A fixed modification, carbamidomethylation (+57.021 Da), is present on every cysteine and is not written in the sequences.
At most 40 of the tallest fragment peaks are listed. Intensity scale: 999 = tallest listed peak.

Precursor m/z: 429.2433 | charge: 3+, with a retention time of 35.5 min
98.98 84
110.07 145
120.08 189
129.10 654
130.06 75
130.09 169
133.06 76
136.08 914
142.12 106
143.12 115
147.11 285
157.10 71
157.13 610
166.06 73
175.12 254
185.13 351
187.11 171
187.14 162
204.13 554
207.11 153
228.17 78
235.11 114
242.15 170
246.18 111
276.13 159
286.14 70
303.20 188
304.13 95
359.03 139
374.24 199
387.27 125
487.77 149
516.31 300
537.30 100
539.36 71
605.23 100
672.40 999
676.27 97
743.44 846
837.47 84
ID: ITPHYDSLLVK, probable
Error: +0.2 ppm
Share of listed intensity explained: 29%
Bond coverage: 4 of 10
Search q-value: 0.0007
From protein: pyruvate carboxylase (PYC1, B7GBG1)
Species: Phaeodactylum tricornutum
Precursor neutral mass: 1284.708 Da
Assigned peaks:
98.98 84 ?
110.07 145 Imm-H
120.08 189 ?
129.10 654 y1-H2O
130.06 75 ?
130.09 169 y1-NH3
133.06 76 ?
136.08 914 Imm-Y
142.12 106 ?
143.12 115 ?
147.11 285 y1
157.10 71 ?
157.13 610 ?
166.06 73 ?
175.12 254 ?
185.13 351 ?
187.11 171 ?
187.14 162 a2
204.13 554 ?
207.11 153 ?
228.17 78 y2-H2O
235.11 114 ?
242.15 170 ?
246.18 111 y2
276.13 159 ?
286.14 70 ?
303.20 188 ?
304.13 95 ?
359.03 139 ?
374.24 199 ?
387.27 125 ?
487.77 149 y8++
516.31 300 ?
537.30 100 ?
539.36 71 ?
605.23 100 ?
672.40 999 ?
676.27 97 ?
743.44 846 ?
837.47 84 y7
Likely co-fragmented peptide: IAGVEVLR, charge 2, m/z 428.77; its peaks: y1 at 175.12 | b2 at 185.13 | b3 at 242.15 | y3 at 387.27 | y4 at 516.31 | y6 at 672.40 | y7 at 743.44

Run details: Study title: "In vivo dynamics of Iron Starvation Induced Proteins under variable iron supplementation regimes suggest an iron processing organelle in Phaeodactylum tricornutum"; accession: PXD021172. The sample was taken from Phaeodactylum tricornutum. Experimental condition: material: cells. Proteins were proteolysed with trypsin. The spectra were recorded on Q Exactive Plus.